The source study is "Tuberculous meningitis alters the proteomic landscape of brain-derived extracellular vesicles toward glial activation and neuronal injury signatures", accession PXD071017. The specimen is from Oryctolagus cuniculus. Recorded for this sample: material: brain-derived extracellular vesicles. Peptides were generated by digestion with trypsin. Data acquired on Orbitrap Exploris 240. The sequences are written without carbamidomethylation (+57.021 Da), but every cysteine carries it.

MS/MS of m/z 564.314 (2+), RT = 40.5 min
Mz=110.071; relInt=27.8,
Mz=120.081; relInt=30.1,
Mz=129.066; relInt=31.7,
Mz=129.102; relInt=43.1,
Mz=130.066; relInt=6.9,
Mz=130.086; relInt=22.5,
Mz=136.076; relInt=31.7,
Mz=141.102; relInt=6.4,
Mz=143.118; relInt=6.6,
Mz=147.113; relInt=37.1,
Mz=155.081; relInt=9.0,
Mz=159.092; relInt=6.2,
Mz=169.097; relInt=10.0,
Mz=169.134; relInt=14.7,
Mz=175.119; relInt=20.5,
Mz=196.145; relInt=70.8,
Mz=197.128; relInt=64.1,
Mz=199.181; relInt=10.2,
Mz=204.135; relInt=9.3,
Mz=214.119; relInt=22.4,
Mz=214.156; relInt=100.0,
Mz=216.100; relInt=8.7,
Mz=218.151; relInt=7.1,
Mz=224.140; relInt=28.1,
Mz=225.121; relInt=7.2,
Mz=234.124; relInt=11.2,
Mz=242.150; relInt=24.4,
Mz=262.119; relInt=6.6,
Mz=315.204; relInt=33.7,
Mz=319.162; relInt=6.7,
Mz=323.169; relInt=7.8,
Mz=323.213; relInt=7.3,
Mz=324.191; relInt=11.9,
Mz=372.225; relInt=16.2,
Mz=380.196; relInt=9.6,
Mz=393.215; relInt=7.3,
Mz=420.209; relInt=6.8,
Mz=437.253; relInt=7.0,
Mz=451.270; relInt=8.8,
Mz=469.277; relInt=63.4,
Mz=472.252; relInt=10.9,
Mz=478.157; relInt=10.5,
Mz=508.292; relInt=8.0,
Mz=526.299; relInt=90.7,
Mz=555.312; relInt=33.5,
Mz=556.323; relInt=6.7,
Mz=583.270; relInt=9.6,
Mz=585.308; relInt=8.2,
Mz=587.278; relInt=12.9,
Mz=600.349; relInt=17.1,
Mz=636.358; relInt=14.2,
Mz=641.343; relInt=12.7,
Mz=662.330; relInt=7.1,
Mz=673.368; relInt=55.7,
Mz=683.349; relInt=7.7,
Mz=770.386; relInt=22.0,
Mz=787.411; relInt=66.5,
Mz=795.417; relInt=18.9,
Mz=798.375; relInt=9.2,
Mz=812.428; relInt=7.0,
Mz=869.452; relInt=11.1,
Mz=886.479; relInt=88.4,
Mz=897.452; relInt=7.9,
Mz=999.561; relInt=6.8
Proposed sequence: QIVNFGPGPAK - 99%
Modifications: none | Explained intensity: 65% | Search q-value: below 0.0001 | Protein match: Phosphoserine aminotransferase (PSAT1, P10658) | Observed mass: 1126.613 Da
Identified fragments:
ion	m/z
y_1	147.113
y_2	218.151
y_3	315.204
y_4	372.225
y_5	469.277
y_6	526.299
y_7	673.368
y_8	787.411
y_9	886.479
y_10	999.561
b_2	242.150
y_1-18	129.102
y_1-17	130.086
y_8-17	770.386
y_9-17	869.452
b_2-18	224.140
b_2-17	225.121
b_3-17	324.191
b_4-18	437.253
b_5-17	585.308
b_6-18	641.343
b_8-18	795.417
a_2	214.156
precursor-18^2	555.312
int(PA-28)	141.102
int(GP)	155.081
int(PA)	169.097
int(VN)	214.119
int(NF-28)	234.124
int(NF)	262.119
immonium F	120.081